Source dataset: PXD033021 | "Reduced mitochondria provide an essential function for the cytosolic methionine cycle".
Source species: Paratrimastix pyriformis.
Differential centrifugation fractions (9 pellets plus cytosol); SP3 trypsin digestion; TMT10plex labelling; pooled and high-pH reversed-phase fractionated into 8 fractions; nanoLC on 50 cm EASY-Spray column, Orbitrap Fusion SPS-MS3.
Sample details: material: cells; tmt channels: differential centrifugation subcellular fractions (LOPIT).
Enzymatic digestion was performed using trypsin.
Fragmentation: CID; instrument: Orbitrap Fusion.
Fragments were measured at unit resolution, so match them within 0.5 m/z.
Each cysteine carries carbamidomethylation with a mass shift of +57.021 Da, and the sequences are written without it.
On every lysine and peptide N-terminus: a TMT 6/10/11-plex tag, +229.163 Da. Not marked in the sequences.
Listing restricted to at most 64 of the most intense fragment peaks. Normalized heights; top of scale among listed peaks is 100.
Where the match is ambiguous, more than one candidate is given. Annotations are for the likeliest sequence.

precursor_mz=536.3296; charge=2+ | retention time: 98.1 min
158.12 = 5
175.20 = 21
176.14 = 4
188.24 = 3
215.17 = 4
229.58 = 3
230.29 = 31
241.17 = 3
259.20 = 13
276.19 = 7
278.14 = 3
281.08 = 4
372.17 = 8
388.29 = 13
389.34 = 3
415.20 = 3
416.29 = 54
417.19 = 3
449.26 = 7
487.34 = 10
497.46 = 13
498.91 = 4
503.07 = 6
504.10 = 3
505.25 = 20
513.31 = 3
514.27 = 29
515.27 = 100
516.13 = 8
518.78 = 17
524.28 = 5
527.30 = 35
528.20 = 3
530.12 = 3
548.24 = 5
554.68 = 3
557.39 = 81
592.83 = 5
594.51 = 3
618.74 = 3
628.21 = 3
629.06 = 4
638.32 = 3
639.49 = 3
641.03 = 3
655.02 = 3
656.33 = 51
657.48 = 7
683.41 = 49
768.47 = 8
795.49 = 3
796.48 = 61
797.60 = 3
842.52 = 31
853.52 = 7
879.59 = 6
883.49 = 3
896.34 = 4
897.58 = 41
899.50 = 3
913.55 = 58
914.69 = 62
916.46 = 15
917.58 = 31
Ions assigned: 175.20: y1, 276.19: y2, 557.39: y5, 656.33: y6, 416.29: b1, 515.27: b2, 683.41: b4, 796.48: b5, 897.58: b6, 158.12: y1-NH3, 259.20: y2-NH3, 638.32: y6-H2O, 639.49: y6-NH3, 497.46: b2-H2O, 594.51: b3-H2O, 879.59: b6-H2O, 388.29: a1, 487.34: a2, 768.47: a5, 527.30: precursor-H2O²⁺, 417.19: b1 13C, 516.13: b2 13C, 657.48: y6 13C, 797.60: b5 13C
Assignment: WVPALTR
P(correct): 99%
Modifications: only the fixed ones
Chemical formula: C48[13C]4H83N12[15N]O11
Calculated monoisotopic mass: 1070.6440 Da
Mass error: +0.6 ppm
Share of listed intensity explained: 59%
Cleavages seen: 5 of 6
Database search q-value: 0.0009